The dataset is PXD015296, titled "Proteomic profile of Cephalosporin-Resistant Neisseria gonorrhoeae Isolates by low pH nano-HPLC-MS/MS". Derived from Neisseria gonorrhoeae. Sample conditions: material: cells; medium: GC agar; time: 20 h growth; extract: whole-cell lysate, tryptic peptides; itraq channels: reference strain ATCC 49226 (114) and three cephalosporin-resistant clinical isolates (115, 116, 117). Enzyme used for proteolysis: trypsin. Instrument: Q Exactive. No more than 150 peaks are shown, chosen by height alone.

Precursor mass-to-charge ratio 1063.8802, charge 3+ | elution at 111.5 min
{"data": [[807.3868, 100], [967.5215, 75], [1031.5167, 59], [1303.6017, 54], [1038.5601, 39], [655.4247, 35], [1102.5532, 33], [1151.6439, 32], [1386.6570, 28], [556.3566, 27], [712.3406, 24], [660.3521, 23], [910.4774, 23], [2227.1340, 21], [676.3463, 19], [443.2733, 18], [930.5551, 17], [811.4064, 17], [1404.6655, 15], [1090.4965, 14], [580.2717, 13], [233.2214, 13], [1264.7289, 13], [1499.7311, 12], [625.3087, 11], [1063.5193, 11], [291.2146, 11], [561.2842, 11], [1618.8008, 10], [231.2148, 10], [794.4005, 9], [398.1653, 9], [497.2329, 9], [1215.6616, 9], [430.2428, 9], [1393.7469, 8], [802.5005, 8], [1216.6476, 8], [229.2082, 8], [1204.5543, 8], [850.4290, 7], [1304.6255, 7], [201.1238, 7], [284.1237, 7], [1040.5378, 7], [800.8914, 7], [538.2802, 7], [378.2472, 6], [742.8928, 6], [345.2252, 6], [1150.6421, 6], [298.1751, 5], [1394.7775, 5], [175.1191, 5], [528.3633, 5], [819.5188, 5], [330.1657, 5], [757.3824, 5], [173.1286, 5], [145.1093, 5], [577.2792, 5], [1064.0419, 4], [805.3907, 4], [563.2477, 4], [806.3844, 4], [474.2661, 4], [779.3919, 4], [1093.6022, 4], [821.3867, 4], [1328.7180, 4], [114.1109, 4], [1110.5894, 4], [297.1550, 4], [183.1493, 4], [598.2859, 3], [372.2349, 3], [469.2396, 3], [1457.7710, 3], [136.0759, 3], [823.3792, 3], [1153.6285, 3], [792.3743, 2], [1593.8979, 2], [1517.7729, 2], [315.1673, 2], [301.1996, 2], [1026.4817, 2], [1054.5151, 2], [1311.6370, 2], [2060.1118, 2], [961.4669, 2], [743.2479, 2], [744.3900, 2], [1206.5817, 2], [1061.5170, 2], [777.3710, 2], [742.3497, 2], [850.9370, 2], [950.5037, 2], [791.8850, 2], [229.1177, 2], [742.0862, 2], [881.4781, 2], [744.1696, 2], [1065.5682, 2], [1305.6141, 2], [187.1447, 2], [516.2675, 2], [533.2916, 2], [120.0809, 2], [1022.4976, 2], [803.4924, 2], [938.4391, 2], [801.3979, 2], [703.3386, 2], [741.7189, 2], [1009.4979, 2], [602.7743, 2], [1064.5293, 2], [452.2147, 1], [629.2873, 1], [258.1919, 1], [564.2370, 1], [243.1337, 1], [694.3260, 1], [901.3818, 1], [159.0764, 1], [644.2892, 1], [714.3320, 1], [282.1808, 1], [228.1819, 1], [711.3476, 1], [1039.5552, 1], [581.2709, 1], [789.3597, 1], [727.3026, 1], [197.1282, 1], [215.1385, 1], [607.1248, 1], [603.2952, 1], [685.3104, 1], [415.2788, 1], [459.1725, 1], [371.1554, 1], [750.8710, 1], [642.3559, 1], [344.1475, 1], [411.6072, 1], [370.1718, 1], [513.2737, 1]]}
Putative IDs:
- (itraq4)-LNALVFQYGIDDLDASAETVVVSSC(cam)SK(itraq4) [firm]
Modifications: an iTRAQ 4-plex tag on the N-terminus, carbamidomethylation on C25 and an iTRAQ 4-plex tag on K27; Elemental formula: C134[13C]6H225N33[15N]2O47S; Backbone bonds with an ion: 17 of 26; Source protein: Pilus assembly protein PilW (NGO_0454, Q5F9E4); Order not fixed by the main ion series: I10-E18, T19-V20
Annotation: 114.1109 -> reporter ion; 120.0809 -> F immonium; 136.0759 -> Y immonium; 145.1093 -> intact tag; 258.1919 -> b1; 291.2146 -> y1; 330.1657 -> int ETV; 344.1475 -> int IDD; 372.2349 -> b2; 378.2472 -> y2; 415.2788 -> a3; 443.2733 -> b3; 459.1725 -> int DDLD; 528.3633 -> a4; 538.2802 -> y3; 556.3566 -> b4; 625.3087 -> y4; 655.4247 -> b5; 694.3260 -> y5-H2O; 712.3406 -> y5; 802.5005 -> b6; 811.4064 -> y6; 910.4774 -> y7; 930.5551 -> b7; 1093.6022 -> b8; 1110.5894 -> y9; 1150.6421 -> b9